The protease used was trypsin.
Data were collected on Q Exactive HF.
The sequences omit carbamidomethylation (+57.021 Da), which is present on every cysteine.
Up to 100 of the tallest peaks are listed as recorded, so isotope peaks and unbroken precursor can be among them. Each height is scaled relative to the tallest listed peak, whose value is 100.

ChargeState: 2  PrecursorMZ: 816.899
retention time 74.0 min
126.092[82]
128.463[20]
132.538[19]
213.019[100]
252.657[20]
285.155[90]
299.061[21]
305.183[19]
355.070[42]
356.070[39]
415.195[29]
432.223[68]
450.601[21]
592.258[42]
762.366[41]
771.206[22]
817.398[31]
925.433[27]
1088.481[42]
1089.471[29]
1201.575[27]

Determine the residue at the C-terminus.
Lysine (K).

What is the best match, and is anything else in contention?
NK(ac)FIYYGIGDDTGK (high)

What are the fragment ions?
126.092 immonium K(ac)-NH3 | 285.155 b2 | 305.183 y3 | 415.195 b3-NH3 | 432.223 b3 | 592.258 y6 | 762.366 y8 | 925.433 y9 | 1088.481 y10 | 1201.575 y11

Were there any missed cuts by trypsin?
Missed cleavages: none.

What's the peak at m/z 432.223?
The peak at m/z 432.223 comes from b3, that is, the first 3 residues (NKF), charge 1+.